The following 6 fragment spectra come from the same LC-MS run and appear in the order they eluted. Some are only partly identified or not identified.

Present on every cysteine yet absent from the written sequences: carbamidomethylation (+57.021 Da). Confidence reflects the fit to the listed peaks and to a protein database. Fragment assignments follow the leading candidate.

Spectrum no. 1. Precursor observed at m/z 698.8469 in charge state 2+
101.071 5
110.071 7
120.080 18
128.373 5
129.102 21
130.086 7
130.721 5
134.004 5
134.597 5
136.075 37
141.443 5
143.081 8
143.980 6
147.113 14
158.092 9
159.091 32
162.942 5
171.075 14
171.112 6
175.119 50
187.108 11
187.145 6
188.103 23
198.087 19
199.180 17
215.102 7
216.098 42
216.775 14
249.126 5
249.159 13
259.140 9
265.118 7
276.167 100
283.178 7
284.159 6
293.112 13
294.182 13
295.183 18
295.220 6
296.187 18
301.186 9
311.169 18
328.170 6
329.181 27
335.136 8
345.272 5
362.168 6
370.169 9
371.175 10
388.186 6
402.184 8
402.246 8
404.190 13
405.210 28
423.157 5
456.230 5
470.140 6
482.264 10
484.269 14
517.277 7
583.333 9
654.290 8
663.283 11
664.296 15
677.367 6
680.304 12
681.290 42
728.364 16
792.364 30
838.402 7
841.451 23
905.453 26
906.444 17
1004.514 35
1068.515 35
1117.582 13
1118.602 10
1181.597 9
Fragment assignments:
y1	175.119
y3	402.246
y4	517.277
y6	792.364
y7	905.453
y8	1068.515
y9	1181.597
b2	216.098
b3	329.181
y1-NH3	158.092
y6-CH4SO	728.364
y7-CH4SO	841.451
y8-CH4SO	1004.514
b2-H2O	198.087
b3-H2O	311.169
a2	188.103
a3	301.186
int(YLQ)	405.210
Q immonium	101.071
Y immonium	136.075
Best hit: NTLYLQM(ox)N(deam)NLR (95%)
Precursor error: -1.7 ppm; Neutral mass: 1395.679 Da; Residues whose order the peaks leave open: N1-T2, Q6-M7, N9-L10

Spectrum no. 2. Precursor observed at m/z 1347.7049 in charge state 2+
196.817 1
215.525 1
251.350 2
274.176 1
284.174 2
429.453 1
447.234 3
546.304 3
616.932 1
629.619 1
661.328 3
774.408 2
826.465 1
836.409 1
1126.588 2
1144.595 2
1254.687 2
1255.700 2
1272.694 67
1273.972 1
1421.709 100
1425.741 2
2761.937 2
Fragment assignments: none
Best hit: no reliable match
Neutral mass: 2693.395 Da

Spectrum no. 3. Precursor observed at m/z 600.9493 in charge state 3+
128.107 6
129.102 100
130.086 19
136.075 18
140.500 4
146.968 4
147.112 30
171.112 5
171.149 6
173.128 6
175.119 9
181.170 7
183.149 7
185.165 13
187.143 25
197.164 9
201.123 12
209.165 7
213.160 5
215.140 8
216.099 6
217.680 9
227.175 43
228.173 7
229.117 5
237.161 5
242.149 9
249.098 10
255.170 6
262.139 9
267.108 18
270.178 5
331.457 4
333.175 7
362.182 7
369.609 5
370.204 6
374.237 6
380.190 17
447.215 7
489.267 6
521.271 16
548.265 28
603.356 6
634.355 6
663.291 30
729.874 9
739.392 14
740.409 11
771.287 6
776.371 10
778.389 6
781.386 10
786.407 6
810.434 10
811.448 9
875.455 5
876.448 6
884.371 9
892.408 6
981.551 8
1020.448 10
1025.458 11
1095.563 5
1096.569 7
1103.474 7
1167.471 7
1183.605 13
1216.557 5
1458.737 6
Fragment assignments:
y1	147.112
y2	262.139
y3	333.175
y4	447.215
y5	548.265
y6	663.291
y7	776.371
y9	1020.448
y10	1167.471
b2	255.170
b4	521.271
b5	634.355
b6	781.386
b8	1025.458
y1-H2O	129.102
y1-NH3	130.086
y10-CH4SO	1103.474
y11-CH4SO	1216.557
b2-H2O	237.161
b7-H2O	892.408
a2	227.175
int(IEH-H2O)	362.182
int(IEH)	380.190
Best hit: (ac)-VIEHIM(ox)EDLDTNADK (85%)
Precursor error: +0.7 ppm; Neutral mass: 1799.826 Da; Residues whose order the peaks leave open: V1-I2, E3-H4, E7-D8

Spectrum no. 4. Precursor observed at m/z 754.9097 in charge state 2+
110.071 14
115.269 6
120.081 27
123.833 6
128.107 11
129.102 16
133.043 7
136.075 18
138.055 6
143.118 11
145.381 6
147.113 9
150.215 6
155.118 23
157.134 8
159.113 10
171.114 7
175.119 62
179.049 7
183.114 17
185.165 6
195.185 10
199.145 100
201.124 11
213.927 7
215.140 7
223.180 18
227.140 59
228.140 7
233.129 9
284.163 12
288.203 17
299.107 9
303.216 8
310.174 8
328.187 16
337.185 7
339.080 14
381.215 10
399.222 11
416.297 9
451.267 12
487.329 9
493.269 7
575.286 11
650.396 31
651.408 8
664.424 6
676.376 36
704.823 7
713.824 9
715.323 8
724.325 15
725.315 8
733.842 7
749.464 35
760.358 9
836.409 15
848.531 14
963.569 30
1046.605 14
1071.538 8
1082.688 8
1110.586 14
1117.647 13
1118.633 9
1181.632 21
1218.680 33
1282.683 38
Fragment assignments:
y1	175.119
y2	303.216
y3	416.297
y4	487.329
y5	650.396
y6	749.464
y7	848.531
y8	963.569
y9	1110.586
y10	1181.632
y11	1282.683
b2	227.140
b3	328.187
b4	399.222
b7	760.358
y11-CH4SO	1218.680
b3-H2O	310.174
b4-H2O	381.215
a2	199.145
int(VT-H2O)	183.114
int(VT)	201.124
Y immonium	136.075
b2 isotope	228.140
Best hit: (+26)-TVTAM(ox)DVVYALKR (80%)
Neutral mass: 1507.805 Da

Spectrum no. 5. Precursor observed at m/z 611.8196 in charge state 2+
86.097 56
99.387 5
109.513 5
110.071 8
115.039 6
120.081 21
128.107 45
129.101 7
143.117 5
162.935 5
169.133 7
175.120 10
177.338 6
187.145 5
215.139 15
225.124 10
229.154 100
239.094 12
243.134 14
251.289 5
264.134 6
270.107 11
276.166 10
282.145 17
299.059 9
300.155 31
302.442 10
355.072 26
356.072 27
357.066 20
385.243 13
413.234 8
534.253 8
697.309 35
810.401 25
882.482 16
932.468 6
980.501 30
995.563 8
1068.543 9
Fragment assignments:
y1	175.120
y2	276.166
y4	534.253
y5	697.309
y6	810.401
y8	980.501
b2	243.134
b3	300.155
b4	413.234
b2-H2O	225.124
b3-H2O	282.145
a1	128.107
a2	215.139
a4	385.243
L/I immonium	86.097
Best hit: (ac)-ISGLIYEETR (80%)
Neutral mass: 1221.625 Da

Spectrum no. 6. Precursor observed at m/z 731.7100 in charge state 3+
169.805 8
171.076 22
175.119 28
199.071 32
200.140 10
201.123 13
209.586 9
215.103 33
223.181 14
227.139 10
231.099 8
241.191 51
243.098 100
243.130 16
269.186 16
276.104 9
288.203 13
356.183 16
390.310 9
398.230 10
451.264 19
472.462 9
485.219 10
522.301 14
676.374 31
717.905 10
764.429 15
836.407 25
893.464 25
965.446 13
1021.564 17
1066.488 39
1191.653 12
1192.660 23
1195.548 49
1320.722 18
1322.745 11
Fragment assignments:
y1	175.119
y2	288.203
y3	451.264
y4	522.301
y6	764.429
y7	893.464
y8	1021.564
y10	1191.653
y11	1320.722
b2	243.098
b3	356.183
b4	485.219
b14^2	836.407
a2	215.103
Best hit: (+26)-TDLEM(ox)QIEGLKEELAYLR (85%)
Precursor error: +2.1 ppm; Neutral mass: 2192.108 Da; Residues whose order the peaks leave open: T1-D2, M5-I7, G9-L10, E13-L14

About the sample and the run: The sample under study is from Homo sapiens. Conditions of this sample: material: wound fluid; clinical group: fingertip amputation wound; treatment: silicone finger cap. Protease used: trypsin. Instrument for these spectra: Q Exactive HF.